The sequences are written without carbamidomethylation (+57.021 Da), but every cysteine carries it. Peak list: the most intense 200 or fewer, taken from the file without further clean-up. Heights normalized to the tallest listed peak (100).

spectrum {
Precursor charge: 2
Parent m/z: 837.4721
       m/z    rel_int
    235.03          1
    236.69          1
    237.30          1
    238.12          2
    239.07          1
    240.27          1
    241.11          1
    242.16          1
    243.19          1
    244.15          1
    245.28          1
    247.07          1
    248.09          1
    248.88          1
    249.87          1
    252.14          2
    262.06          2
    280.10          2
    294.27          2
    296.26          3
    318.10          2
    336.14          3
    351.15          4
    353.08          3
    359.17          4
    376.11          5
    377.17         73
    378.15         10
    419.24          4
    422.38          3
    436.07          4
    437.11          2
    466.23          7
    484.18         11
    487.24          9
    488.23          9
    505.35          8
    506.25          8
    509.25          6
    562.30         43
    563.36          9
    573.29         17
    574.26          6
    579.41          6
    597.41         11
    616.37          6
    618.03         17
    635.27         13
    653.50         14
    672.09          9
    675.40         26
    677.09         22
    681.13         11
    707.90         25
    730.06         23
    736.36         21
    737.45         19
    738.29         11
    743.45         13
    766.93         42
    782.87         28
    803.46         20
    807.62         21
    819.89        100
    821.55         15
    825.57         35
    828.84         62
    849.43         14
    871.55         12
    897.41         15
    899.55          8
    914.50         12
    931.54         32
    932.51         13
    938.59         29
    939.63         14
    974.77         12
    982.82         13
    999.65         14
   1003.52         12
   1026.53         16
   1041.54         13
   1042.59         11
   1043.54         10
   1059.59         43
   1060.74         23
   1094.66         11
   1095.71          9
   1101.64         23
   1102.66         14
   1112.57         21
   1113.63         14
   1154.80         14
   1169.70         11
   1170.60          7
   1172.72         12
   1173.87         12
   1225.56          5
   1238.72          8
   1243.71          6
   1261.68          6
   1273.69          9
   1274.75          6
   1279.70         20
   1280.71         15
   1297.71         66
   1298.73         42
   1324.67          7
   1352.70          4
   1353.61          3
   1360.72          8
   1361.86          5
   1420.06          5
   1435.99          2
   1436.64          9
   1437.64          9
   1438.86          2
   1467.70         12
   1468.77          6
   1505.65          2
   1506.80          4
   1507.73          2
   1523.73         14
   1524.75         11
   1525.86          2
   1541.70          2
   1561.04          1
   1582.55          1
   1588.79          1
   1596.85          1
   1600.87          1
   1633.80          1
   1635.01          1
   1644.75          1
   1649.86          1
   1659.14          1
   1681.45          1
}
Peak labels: {"296.26": "b3-H2O", "359.17": "y3-H2O", "377.17": "y3", "378.15": "y3 iso1", "466.23": "y8++", "484.18": "b5-H2O", "487.24": "y4-H2O", "488.23": "y4-NH3", "505.35": "y4", "562.30": "y5", "563.36": "y5 iso1", "597.41": "b6-H2O", "675.40": "y6", "681.13": "y12++", "743.45": "b7", "803.46": "y7", "828.84": "precursor-H2O++", "871.55": "b8", "914.50": "y8-NH3", "931.54": "y8", "932.51": "y8 iso1", "999.65": "b9", "1041.54": "y9-H2O", "1059.59": "y9", "1060.74": "y9 iso1", "1094.66": "b10-H2O", "1112.57": "b10", "1113.63": "b10 iso1", "1169.70": "b11", "1170.60": "b11 iso1", "1172.72": "y10", "1273.69": "y11", "1274.75": "y11 iso1", "1279.70": "b12-H2O", "1297.71": "b12", "1298.73": "b12 iso1", "1360.72": "y12", "1361.86": "y12 iso1", "1506.80": "b14-NH3", "1507.73": "b14-NH3 iso1", "1523.73": "b14", "1524.75": "b14 iso1"}
Potential peptides:
1) ISLSTLQQQLGQPEK[+4.0251] - 99%
Calculated monoisotopic mass: 1672.9298 Da
Explained intensity: 47%
Backbone bonds with an ion: 11 of 14
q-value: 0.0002
Protein match: General transcription factor 3C polypeptide 3 (GTF3C3, Q9Y5Q9)
Protein positions: 494-508
Species: Homo sapiens

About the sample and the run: Sample: Homo sapiens. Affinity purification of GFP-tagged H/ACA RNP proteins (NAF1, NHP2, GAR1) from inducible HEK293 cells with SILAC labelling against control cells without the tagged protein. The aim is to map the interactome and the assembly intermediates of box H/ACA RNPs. Experimental condition: strain: Flp-In T-REx 293; material: cells; time: 3 h induction. The sample was digested using trypsin. Mass spectrometer: LTQ Orbitrap Elite. Fragment tolerance: 0.5 m/z.